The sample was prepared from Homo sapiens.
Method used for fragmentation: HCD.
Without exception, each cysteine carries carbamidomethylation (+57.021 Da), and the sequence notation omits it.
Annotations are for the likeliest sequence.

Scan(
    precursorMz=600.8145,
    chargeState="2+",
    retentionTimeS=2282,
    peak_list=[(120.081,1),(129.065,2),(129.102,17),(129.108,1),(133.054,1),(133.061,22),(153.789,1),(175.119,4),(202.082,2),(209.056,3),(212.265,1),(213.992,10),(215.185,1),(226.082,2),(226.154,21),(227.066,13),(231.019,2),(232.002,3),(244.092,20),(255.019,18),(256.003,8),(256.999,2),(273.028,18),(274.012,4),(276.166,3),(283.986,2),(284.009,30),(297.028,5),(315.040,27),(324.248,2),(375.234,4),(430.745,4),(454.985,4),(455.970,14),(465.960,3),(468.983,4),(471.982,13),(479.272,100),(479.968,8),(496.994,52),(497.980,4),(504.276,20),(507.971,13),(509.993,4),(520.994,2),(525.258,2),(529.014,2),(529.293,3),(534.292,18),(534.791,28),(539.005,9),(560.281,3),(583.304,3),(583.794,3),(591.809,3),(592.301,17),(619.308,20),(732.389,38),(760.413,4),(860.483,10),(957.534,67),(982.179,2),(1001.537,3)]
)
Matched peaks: y1 +R 175.119; y2 +T 276.166; y3 +V 375.234; y4 +E 504.276; y5 +D 619.308; y6 +L 732.389; y7 +K 860.483; y7 2+ 430.745; y8 +P 957.534; y8 2+ 479.272; b2 +DQ 244.092; y9-H2O 2+ 534.292; y9-NH3 2+ 534.791; b2-H2O 226.082; b2-NH3 227.066; prec-H2O 2+ 591.809; prec-NH3 2+ 592.301; int PK 226.154; int PKLDE 583.304
Best hit: DQPKLDEVTR
Estimated confidence: very strong, 99%
Next best: none
Calculated monoisotopic mass: 1199.6146 Da
Share of listed intensity explained: 54%